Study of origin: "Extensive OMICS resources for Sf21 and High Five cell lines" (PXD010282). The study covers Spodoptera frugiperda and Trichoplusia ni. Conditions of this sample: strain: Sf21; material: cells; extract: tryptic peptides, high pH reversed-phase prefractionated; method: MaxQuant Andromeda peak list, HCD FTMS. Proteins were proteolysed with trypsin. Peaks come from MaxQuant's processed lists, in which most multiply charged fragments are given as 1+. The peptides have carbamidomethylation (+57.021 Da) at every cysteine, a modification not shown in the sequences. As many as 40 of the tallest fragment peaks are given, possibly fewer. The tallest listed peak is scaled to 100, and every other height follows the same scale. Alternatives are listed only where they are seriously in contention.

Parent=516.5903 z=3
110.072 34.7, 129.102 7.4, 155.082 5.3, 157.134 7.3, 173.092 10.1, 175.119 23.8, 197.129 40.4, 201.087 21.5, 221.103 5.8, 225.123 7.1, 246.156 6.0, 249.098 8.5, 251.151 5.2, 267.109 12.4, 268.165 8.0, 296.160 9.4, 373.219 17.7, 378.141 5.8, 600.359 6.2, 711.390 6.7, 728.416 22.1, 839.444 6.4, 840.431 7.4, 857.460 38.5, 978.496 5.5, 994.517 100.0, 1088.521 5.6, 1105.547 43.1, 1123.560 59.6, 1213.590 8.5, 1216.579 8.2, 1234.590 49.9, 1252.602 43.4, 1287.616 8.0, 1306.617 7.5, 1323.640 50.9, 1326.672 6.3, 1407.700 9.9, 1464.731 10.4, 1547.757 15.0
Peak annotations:
mz,ion
175.119,y1 +R
373.219,y3 +PT
600.359,y5 +AR
728.416,y6 +Q
857.460,y7 +E
994.517,y8 +H
1123.560,y9 +E
1252.602,y10 +E
1323.640,y11 +A
225.123,b2 +(pyro)-QL
296.160,b3 +A
711.390,y6-NH3
839.444,y7-H2O
840.431,y7-NH3
1105.547,y9-H2O
1234.590,y10-H2O
1306.617,y11-NH3
197.129,a2
268.165,a3
1547.757,precursor
173.092,AE-CO internal
201.087,AE internal
249.098,EH-H2O internal
267.109,EH internal
110.072,imm. H
Suggested sequence: (pyro)-QLAEEHEQARPTR [very strong]
Calculated mass: 1546.7488 Da | Neutral mass: 1546.749 Da | Residues whose order the peaks leave open: Q1-L2, A9-R10, P11-T12